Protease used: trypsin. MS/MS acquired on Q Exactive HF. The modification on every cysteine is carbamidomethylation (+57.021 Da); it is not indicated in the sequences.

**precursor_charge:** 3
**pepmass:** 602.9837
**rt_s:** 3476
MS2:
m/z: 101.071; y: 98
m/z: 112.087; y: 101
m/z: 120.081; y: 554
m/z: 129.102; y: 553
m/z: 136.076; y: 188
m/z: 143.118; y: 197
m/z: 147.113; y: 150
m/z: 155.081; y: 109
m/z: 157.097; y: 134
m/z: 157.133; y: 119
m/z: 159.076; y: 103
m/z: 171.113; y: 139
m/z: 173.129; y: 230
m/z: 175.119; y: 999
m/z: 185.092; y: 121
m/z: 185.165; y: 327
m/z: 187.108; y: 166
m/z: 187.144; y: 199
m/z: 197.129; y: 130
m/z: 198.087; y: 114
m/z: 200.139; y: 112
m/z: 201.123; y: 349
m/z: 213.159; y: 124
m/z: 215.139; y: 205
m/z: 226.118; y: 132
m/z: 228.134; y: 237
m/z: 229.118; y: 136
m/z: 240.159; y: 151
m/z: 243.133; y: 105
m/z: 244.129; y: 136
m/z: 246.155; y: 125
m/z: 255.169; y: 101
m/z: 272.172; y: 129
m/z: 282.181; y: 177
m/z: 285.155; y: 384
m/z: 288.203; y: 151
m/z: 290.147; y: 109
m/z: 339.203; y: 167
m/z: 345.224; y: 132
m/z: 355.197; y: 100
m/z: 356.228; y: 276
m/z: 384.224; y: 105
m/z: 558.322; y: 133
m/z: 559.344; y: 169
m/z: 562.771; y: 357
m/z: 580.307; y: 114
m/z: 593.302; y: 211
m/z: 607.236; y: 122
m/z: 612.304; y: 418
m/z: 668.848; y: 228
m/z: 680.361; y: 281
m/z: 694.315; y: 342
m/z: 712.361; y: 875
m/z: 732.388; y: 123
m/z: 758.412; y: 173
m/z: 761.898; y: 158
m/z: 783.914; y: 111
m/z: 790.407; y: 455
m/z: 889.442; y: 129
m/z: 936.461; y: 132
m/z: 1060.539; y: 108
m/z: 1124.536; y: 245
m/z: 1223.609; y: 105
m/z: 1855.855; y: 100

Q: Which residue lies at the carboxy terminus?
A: That is arginine (R).

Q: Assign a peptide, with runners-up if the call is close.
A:
1) GGLGVSIVSTNKGVM[Oxidation]TDR (prob. 0.99)

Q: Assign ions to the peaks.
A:
- immonium R-NH3, 112.087
- y1, 175.119
- a3, 200.139
- int(GVS-H2O), 226.118
- b3, 228.134
- int(GVS), 244.129
- b4, 285.155
- y2, 290.147
- a5, 356.228
- b5, 384.224
- y10++, 562.771
- y11-CH4SO++, 580.307
- y11++, 612.304
- y12++, 668.848
- y13-CH4SO++, 680.361
- y6, 694.315
- y13++, 712.361
- y7-CH4SO, 758.412
- y14++, 761.898
- y15++, 790.407
- y8, 936.461
- y10-CH4SO, 1060.539
- y10, 1124.536
- y11, 1223.609

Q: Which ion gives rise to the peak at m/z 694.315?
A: The ion at m/z 694.315 is y6, corresponding to the last 6 residues (GVMTDR), charge 1+.

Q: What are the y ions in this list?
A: y1, y2, y6, y8, y10, y11, y12, y13, y14 and y15.